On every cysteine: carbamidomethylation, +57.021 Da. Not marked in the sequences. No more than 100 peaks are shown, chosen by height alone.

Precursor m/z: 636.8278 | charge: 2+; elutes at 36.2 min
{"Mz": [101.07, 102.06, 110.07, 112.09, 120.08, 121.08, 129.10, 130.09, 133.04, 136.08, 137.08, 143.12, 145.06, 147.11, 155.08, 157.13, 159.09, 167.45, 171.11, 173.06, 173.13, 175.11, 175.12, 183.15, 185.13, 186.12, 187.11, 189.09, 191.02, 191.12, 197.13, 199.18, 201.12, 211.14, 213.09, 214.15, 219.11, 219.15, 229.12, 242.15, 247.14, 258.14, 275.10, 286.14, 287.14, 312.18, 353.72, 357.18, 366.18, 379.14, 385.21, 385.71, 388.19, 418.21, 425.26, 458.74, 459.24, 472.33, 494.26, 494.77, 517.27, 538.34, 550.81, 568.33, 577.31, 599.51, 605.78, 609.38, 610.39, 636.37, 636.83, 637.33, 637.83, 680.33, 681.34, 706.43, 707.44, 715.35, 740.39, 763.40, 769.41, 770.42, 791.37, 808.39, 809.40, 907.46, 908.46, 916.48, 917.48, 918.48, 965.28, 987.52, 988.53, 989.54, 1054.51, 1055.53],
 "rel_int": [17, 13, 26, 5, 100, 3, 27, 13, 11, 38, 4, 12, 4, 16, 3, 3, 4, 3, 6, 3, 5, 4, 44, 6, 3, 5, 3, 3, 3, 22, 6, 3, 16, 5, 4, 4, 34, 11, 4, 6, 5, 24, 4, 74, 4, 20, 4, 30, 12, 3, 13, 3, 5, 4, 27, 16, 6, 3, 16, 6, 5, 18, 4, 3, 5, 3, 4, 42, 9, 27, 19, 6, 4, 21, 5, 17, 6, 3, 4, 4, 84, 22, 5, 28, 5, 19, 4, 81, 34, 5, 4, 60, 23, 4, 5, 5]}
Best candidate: N[Deamidated]GLAFCAILHR
Reliability: weak, 45%
Alternatives: none in contention
Annotated peaks: 120.08 -> imm F; 769.41 -> y6; 916.48 -> y7; 286.14 -> b3; 987.52 -> y8; 175.12 -> y1; 609.38 -> y5; 917.48 -> y7 isotope; 219.11 -> int(AF); 357.18 -> b4; 425.26 -> y3; 110.07 -> imm H; 258.14 -> a3; 988.53 -> y8 isotope; 191.12 -> int(AF-CO); 770.42 -> y6 isotope; 312.18 -> y2; 636.83 -> prec++; 538.34 -> y4; 458.74 -> y7++; 494.26 -> y8++; 385.21 -> y6++; 143.12 -> int(GL-CO); 133.04 -> imm C(cam); 610.39 -> y5 isotope; 171.11 -> int(GL); 494.77 -> y8++ isotope; 637.33 -> prec++ isotope; 242.15 -> int(GLA); 112.09 -> imm R-NH3; 287.14 -> b3 isotope; 637.83 -> prec++ 2nd isotope; 550.81 -> y9++; 989.54 -> y8 2nd isotope; 145.06 -> a2; 185.13 -> int(LA); 121.08 -> imm F isotope; 157.13 -> int(LA-CO); 173.06 -> b2; 385.71 -> y6++ isotope

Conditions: Material from Homo sapiens was analysed. Sample conditions: run type: fraction series; strain: MHCC97H; material: cells; health: hepatocellular carcinoma; method: Q Exactive, data-dependent LC-MS/MS; fraction: fraction 12. Peptides were fragmented with HCD.